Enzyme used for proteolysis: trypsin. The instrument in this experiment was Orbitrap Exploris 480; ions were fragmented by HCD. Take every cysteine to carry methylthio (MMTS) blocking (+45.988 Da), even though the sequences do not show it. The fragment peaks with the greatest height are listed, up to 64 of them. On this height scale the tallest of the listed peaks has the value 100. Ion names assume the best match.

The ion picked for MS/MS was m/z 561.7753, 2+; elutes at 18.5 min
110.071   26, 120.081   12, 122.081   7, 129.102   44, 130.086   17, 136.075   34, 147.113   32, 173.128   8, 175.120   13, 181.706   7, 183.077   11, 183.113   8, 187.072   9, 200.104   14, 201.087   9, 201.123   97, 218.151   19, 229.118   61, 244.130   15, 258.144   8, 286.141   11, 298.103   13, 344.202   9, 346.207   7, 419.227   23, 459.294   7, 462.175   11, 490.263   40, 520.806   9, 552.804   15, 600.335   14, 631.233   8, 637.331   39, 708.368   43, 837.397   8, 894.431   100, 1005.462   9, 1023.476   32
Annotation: no ion series assigned
Putative peptide: unknown